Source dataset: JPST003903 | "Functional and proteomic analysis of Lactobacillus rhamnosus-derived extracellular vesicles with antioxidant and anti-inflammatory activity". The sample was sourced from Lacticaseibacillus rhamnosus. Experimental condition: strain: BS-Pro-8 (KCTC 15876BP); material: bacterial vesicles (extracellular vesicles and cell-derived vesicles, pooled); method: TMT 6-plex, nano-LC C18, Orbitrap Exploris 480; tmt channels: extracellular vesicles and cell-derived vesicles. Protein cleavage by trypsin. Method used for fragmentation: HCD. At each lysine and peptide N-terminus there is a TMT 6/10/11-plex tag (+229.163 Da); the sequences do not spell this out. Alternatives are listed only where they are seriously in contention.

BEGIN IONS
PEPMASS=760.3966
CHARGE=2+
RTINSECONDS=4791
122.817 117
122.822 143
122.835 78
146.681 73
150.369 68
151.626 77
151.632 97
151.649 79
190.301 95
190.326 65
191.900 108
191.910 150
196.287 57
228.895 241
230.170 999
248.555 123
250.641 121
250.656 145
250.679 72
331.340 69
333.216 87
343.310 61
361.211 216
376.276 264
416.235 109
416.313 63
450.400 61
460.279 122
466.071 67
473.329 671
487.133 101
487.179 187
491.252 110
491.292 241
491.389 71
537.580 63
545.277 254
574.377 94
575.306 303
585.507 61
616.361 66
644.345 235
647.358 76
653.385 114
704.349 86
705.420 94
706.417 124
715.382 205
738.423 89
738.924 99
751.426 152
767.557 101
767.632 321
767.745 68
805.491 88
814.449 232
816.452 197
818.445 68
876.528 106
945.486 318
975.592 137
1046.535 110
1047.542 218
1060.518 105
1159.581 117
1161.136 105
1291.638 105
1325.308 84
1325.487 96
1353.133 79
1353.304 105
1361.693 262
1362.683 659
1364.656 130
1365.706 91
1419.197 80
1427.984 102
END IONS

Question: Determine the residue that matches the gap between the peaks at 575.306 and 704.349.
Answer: The difference is 129.043, which corresponds to glutamate (E), residue mass 129.043.

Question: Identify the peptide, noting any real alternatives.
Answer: MVDEYNYK
Estimated confidence: very high, 99%

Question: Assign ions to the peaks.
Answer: y1 (376.276); y3 (653.385); y4 (816.452); y5 (945.486); y6 (1060.518); y7 (1159.581); b1 (361.211); b2 (460.279); b3 (575.306); b4 (704.349); a1 (333.216); whole tag (230.170)